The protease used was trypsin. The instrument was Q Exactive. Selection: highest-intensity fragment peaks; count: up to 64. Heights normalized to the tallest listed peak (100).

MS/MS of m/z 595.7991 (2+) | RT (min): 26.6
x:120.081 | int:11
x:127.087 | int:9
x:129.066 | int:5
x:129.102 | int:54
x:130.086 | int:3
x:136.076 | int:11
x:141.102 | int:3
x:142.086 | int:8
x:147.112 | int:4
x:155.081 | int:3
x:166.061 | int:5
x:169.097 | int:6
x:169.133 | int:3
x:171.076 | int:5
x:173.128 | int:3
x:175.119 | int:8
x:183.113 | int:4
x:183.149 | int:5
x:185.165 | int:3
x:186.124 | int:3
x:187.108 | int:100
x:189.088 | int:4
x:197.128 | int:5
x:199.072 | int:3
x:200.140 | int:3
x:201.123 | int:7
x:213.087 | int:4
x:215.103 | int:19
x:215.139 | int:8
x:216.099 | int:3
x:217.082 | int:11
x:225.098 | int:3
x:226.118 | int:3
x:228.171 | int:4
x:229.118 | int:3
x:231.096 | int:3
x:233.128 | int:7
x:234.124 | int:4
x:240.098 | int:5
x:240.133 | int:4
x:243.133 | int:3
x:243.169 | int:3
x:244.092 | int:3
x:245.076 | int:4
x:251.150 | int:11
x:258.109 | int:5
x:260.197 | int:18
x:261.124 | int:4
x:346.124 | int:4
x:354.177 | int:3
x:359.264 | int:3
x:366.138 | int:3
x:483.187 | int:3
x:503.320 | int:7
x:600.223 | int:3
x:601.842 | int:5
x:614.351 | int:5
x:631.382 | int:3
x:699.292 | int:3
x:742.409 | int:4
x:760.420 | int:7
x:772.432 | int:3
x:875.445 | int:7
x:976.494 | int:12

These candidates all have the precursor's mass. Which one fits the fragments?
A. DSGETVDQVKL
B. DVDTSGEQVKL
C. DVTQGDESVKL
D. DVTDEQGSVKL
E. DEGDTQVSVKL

D. Matched b and y ion counts: 2 for A, 5 for B, 5 for C, 8 for D and 3 for E.

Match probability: 99%
Assigned peaks:
m/z 187.108: a2
m/z 215.103: b2
m/z 243.169: y2-NH3
m/z 260.197: y2
m/z 346.124: internal TDE
m/z 359.264: y3
m/z 503.320: y5
m/z 614.351: y6-NH3
m/z 631.382: y6
m/z 742.409: y7-H2O
m/z 760.420: y7
m/z 875.445: y8
m/z 976.494: y9